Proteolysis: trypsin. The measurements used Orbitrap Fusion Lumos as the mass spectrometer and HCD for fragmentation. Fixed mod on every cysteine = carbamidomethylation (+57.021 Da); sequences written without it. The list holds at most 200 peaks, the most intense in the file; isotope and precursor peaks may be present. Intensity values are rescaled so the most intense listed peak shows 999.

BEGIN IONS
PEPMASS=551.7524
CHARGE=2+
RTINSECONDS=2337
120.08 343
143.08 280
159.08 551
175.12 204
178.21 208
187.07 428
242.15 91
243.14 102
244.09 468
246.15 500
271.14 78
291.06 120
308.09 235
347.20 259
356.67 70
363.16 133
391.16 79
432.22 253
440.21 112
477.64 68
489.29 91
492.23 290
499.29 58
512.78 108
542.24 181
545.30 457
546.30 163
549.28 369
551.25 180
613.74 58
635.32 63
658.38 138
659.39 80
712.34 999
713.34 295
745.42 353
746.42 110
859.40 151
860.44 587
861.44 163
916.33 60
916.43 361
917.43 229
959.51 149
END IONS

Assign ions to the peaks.
175.12  y1 +R
347.20  y3 +AT
549.28  y4 +W[Oxidation]
712.34  y5 +Y
356.67  y5++
859.40  y6 +F
916.43  y7 +G
187.07  b2 +DA
244.09  b3 +G
391.16  b4 +F
159.08  a2
363.16  a4
120.08  immonium F
713.34  y5 13C
917.43  y7 13C

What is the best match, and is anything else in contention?
DAGFYW[Oxidation]ATR, strong

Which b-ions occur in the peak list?
b2, b3 and b4.

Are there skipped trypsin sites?
Zero.

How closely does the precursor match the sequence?
Calculation gives m/z 551.7513, hence an error of +2.1 ppm.